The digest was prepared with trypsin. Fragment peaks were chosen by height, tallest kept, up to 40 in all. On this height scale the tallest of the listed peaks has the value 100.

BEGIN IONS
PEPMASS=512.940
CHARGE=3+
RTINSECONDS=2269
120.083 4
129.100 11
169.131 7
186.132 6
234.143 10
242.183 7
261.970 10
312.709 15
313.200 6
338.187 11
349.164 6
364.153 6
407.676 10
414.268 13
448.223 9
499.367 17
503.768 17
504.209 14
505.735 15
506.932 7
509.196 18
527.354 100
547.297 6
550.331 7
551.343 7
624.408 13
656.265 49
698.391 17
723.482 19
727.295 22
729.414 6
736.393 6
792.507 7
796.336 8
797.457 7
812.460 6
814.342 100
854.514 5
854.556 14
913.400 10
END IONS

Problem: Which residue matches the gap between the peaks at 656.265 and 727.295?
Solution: The separation is 71.030, consistent with alanine (A) at residue mass 71.037.

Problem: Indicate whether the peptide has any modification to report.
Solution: The answer is yes: carbamidomethylation on C11.

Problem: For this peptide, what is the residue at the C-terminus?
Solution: Lysine (K).

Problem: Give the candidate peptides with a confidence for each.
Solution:
1. KLTAIPVSAFC(cam)DSK - firm

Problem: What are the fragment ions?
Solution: 234.143 is y2, 349.164 is y3, 509.196 is y4, 656.265 is y5, 727.295 is y6, 364.153 is y6^2+, 814.342 is y7, 407.676 is y7^2+, 913.400 is y8, 505.735 is y9^2+, 242.183 is b2, 414.268 is b4, 527.354 is b5, 624.408 is b6, 312.709 is b6^2+, 723.482 is b7, 129.100 is y1-H2O, 796.336 is y7-H2O, 792.507 is b8-H2O, 506.932 is prec-H2O^3+, 120.083 is imm F

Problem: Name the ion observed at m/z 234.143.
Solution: m/z 234.143 = y2; the last 2 residues (SK), charge 1+.